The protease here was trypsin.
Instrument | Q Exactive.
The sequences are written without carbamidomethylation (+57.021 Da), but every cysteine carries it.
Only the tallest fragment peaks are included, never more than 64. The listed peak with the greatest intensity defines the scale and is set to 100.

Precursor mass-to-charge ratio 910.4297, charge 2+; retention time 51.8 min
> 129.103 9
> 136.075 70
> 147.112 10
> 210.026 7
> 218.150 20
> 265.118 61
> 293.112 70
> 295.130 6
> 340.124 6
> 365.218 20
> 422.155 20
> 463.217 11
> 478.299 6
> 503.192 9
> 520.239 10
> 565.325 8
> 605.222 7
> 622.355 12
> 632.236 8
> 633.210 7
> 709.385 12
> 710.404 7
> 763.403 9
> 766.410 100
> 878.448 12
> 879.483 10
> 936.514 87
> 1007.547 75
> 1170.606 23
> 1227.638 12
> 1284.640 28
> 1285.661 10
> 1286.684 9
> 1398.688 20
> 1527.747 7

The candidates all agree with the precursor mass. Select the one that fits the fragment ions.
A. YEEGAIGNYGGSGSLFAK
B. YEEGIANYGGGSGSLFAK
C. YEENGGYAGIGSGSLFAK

Selected: C, YEENGGYAGIGSGSLFAK. b and y ion matches: 12 for A, 12 for B and 18 for C.

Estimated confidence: almost certain
Assignments:
y1-H2O 129.103
immonium Y 136.075
y1 147.112
y2 218.150
a2 265.118
b2 293.112
y3 365.218
b3 422.155
y4 478.299
y5 565.325
y6 622.355
b6-H2O 632.236
b6-NH3 633.210
y7 709.385
y8 766.410
y9 879.483
y10 936.514
y11 1007.547
y12 1170.606
y13 1227.638
y14 1284.640
y15 1398.688
y16 1527.747